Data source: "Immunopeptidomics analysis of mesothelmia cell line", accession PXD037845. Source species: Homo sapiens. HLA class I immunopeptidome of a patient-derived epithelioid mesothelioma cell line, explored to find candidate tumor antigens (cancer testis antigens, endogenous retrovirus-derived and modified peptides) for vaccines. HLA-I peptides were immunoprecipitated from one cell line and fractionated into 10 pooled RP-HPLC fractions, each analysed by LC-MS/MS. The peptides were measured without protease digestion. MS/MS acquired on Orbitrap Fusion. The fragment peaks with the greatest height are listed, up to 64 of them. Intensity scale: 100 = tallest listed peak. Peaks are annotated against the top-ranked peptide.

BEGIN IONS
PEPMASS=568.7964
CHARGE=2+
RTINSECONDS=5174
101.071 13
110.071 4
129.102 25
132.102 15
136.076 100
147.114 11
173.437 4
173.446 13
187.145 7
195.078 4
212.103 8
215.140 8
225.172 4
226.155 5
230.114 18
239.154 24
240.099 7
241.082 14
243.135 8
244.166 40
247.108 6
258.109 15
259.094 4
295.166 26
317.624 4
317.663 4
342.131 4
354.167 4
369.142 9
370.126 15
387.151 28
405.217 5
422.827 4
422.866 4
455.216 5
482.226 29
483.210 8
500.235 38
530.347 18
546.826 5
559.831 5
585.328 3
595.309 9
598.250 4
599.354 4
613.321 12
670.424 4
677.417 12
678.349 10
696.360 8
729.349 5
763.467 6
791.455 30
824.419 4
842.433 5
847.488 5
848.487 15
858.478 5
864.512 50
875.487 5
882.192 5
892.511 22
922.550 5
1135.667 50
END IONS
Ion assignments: 132.10: y1; 295.17: y2; 258.11: b2; 387.15: b3; 500.24: b4; 613.32: b5; 842.43: b7; 405.22: y3-H2O; 240.10: b2-H2O; 241.08: b2-NH3; 369.14: b3-H2O; 370.13: b3-NH3; 482.23: b4-H2O; 483.21: b4-NH3; 595.31: b5-H2O; 696.36: b6-H2O; 824.42: b7-H2O; 101.07: a1; 230.11: a2; 585.33: a5; 187.15: IT-CO internal; 215.14: IT internal; 243.14: EL internal; 259.09: EE internal; 136.08: imm(Y)
Assignment: QEELITQYL
Conf.: 99%
Molecular formula: C51H81N11O18
Share of listed intensity explained: 48%
Cleavages seen: 6 of 8
Protein match: Tubulin-specific chaperone D (TBCD, Q9BTW9)
Residues: 753-761
Protein's organism: Homo sapiens
Observed mass: 1135.578 Da
Order taken from the database: Q1-E2, T6-Q7
Likely co-fragmented peptide: RILFFNTPK (2+), giving 147.11: y1; 244.17: y2; 530.35: b4; 677.42: b5; 791.46: b6; 892.51: b7